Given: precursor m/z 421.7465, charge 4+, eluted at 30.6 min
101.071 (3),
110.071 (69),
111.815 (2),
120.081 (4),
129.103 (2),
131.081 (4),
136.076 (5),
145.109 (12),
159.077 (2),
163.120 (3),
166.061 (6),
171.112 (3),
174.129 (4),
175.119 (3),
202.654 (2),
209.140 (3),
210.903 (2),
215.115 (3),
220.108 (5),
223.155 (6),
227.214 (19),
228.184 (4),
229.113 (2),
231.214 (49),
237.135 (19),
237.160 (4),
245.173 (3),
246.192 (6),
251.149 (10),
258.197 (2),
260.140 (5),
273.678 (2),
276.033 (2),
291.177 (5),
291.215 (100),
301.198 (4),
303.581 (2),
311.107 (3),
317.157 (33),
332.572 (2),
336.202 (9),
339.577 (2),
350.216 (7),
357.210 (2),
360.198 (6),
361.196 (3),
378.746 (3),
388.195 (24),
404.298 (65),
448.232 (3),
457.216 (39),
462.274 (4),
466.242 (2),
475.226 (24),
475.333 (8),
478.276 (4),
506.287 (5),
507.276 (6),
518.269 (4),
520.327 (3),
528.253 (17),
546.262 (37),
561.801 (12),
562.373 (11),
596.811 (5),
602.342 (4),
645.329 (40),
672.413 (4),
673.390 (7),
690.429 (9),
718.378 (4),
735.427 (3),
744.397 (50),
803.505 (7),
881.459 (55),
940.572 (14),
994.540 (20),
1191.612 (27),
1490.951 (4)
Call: (itraq4)-GDASAVVHLQSAIK(itraq4)
Reliability: 99%
Also possible: none close
Mods: an iTRAQ 4-plex tag on the N-terminus and an iTRAQ 4-plex tag on K14 | Formula: C68[13C]6H126N20[15N]2O22 | Calculated monoisotopic mass: 1682.9559 Da | Precursor error: +0.6 ppm | Cleavages seen: 12 of 13 | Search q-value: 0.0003 | Stretches of unproven order: G1-D2
Explained peaks: 101.071: imm Q, 110.071: imm H, 131.081: internal AS-28, 145.109: intact tag, 159.077: internal AS, 171.112: internal AV, 202.654: y2^2, 209.140: internal VH-28, 223.155: internal HL-28, 237.135: internal VH, 251.149: internal HL, 291.215: y1, 317.157: b2, 336.202: internal VVH, 350.216: internal VHL, 357.210: internal SAVV, 360.198: a3, 388.195: b3, 404.298: y2, 457.216: b4-18, 462.274: y7-17^2, 466.242: internal HLQS, 475.226: b4, 475.333: y3, 478.276: internal VHLQ, 518.269: a5, 520.327: y8^2, 528.253: b5-18, 546.262: b5, 561.801: b10^2, 562.373: y4, 596.811: b11-17^2, 645.329: b6, 672.413: y5-18, 673.390: y5-17, 690.429: y5, 744.397: b7, 803.505: y6, 881.459: b8, 940.572: y7, 994.540: b9, 1191.612: b11-18

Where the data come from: Species listed for the study: Triticum aestivum and Triticum turgidum subsp. durum. Amylase/trypsin inhibitors (ATIs) were silenced in common wheat (Bobwhite, by RNAi) and durum wheat (Svevo, by CRISPR-Cas9 editing), and controls and silenced lines were compared by several LC-MS/MS quantitation approaches. In this iTRAQ dataset each durum or common wheat repetition combined the control cultivar (two channels) and one silenced line (two channels) in a 4-plex, fractionated into 12 high-pH fractions. Sample conditions: material: wholemeal flour (grain); extract: total extractable protein (50% 1-propanol, Tris-HCl, DTT), tryptic peptides; itraq mix: control cultivar (114, 116) and ATI-silenced line (115, 117). The proteins underwent trypsin digestion. Which instrument? Q Exactive HF.